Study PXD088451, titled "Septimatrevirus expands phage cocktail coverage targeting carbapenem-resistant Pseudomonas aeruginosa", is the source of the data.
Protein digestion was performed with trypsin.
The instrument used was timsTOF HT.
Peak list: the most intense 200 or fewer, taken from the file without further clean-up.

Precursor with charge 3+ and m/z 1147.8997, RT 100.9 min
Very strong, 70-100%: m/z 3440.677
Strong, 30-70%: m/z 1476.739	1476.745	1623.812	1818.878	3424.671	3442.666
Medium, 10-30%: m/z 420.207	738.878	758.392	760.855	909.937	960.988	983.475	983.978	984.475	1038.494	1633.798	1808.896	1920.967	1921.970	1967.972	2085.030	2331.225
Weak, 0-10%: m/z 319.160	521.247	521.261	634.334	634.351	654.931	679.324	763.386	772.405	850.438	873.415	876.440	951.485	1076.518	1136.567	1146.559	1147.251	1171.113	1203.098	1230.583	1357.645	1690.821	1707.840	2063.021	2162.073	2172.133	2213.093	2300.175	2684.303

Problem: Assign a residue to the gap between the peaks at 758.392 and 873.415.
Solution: A gap of 115.023 fits aspartate (D), residue mass 115.027.

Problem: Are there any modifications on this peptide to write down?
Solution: No modification to report.

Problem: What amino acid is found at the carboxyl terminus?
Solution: K = lysine.

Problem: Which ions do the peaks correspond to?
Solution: 1476.745 is y14, 1623.812 is y15, 1818.878 is b16, 1808.896 is y17, 1633.798 is b14, 738.878 is y14²⁺, 1038.494 is y10, 758.392 is b7, 2085.030 is y19, 420.207 is y4, 2063.021 is b18, 2162.073 is b19, 1690.821 is b15, 521.261 is y5, 2213.093 is y20, 2684.303 is y24, 319.160 is y3, 763.386 is y7, 876.440 is y16²⁺, 634.334 is y6, 1357.645 is b12, 873.415 is b8

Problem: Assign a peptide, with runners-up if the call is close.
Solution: AQQLSMVDNELQYLGQFPVELSSTELTTDGK (prob. 0.99)

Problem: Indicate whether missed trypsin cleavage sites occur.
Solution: No missed cleavages.

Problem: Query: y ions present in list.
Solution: y3, y4, y5, y6, y7, y10, y14, y15, y16, y17, y19, y20 and y24.

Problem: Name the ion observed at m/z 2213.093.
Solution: Identity of m/z 2213.093: y20 - the last 20 residues (QYLGQFPVELSSTELTTDGK), charge 1+.